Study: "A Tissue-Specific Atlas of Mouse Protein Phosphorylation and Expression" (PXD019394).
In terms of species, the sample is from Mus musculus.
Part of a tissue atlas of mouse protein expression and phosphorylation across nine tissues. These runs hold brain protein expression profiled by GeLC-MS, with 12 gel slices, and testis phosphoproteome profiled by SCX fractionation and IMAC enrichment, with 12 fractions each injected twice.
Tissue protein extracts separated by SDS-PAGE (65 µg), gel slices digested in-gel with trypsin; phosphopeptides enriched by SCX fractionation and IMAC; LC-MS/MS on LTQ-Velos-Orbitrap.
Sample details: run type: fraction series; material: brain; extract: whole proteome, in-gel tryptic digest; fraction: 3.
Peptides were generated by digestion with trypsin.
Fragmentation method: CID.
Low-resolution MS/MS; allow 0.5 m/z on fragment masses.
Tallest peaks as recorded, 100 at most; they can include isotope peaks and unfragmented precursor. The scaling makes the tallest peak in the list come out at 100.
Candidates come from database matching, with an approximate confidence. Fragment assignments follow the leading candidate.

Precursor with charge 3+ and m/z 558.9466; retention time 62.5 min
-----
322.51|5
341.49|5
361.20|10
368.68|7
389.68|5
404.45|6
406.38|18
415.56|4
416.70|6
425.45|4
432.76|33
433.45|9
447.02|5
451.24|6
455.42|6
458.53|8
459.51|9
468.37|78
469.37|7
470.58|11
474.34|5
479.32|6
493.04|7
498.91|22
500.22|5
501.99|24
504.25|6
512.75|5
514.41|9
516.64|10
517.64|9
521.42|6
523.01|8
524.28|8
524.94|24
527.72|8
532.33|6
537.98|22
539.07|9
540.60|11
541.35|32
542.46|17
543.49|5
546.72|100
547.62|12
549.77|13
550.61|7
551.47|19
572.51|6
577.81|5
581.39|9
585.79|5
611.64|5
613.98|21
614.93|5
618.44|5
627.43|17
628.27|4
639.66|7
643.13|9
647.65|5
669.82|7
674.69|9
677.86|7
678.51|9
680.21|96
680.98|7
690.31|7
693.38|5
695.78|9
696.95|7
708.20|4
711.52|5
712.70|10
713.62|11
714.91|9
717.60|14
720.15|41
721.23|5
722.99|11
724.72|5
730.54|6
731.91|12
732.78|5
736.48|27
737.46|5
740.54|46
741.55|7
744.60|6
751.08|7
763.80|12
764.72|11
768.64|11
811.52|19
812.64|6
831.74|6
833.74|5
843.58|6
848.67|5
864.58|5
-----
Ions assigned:
736.48 → y6
864.58 → y7 +Q
432.76 → y7^2
468.37 → y8^2 +A
524.94 → y9^2 +L
581.39 → y10^2 +L
674.69 → y11^2 +W
731.91 → y12^2 +D
514.41 → b4
627.43 → b5 +L
740.54 → b6 +L
811.52 → b7 +A
406.38 → b7^2
470.58 → b8^2 +Q
498.91 → b9^2 +G
628.27 → b5 iso1
737.46 → y6 iso1
741.55 → b6 iso1
812.64 → b7 iso1
Putative peptide: LVDWLLAQGDC[Carbamidomethyl]QTR (99%)
Elemental formula: C72H115N21O23S; Theoretical neutral mass: 1673.8195 Da; Mass error: -0.9 ppm; Measured neutral mass: 1673.818 Da